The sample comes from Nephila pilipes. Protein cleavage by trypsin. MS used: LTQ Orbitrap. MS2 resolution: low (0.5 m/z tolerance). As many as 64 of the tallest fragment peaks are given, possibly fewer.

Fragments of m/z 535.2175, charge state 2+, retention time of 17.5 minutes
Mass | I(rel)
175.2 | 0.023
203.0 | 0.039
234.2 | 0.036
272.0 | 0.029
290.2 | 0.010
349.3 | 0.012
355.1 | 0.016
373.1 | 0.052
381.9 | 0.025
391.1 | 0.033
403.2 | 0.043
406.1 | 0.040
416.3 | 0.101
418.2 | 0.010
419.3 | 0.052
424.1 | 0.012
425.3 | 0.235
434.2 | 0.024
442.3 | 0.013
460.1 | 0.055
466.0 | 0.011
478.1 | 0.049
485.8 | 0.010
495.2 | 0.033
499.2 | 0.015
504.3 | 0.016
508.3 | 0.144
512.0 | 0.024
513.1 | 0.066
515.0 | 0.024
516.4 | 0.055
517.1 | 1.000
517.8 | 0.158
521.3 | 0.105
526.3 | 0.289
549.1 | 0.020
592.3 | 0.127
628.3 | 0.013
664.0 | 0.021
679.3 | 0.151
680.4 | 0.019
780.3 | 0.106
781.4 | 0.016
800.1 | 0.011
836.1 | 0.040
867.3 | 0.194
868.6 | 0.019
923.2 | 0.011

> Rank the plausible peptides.
DSSTSADGDSK
Confidence in the match: 99%

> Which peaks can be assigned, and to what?
y_2 (234.2); y_4 (406.1); y_5 (521.3); y_6 (592.3); y_7 (679.3); y_8 (780.3); y_9 (867.3); y_9^2+ (434.2); b_2 (203.0); b_4 (391.1); b_5 (478.1); b_6 (549.1); b_9 (836.1); y_9-18^2+ (425.3); b_3-18 (272.0); b_4-18 (373.1); b_5-18 (460.1); parent-18^2+ (526.3); y_7 isotope (680.4); y_8 isotope (781.4)

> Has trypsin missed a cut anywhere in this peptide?
Missed cleavages: none.

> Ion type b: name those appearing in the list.
b2, b4, b5, b6 and b9.